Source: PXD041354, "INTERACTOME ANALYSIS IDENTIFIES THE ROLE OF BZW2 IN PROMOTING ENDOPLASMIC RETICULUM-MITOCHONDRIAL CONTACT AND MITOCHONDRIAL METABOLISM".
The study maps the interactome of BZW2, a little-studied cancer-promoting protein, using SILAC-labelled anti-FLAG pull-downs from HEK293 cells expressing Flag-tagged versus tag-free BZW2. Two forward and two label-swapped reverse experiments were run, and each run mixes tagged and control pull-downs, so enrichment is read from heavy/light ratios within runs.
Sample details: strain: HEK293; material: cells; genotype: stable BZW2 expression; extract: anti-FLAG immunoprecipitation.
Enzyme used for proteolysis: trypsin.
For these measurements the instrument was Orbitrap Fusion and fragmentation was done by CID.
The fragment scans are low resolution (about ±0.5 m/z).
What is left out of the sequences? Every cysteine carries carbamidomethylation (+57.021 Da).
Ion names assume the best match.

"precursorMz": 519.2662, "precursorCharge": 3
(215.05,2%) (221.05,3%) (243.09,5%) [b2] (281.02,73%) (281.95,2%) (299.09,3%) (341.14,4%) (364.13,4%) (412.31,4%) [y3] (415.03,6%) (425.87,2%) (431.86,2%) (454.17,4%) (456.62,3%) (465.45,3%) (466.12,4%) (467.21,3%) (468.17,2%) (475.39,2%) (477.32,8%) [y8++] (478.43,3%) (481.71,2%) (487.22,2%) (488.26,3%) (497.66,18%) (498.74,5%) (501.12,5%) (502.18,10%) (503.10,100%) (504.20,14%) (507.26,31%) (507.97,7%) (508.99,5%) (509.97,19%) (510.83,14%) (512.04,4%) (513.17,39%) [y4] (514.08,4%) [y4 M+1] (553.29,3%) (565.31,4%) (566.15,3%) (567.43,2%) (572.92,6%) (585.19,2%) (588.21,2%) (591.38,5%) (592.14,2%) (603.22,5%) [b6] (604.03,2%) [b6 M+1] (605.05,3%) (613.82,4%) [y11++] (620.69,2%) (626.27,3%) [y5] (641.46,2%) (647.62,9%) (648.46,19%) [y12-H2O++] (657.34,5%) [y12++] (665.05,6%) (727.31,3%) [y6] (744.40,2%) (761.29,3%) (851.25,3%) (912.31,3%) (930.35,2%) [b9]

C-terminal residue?
R = arginine.

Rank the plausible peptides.
LESEGSPETLTNLR(+10.01)
Posterior probability: 99%
Alternatives: none in contention

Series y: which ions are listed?
y3, y4, y5, y6, y8, y11 and y12.

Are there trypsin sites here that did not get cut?
There are none.

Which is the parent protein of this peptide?
Very-long-chain (3R)-3-hydroxyacyl-CoA dehydratase 3 (HACD3, Q9P035), residues 133 to 146.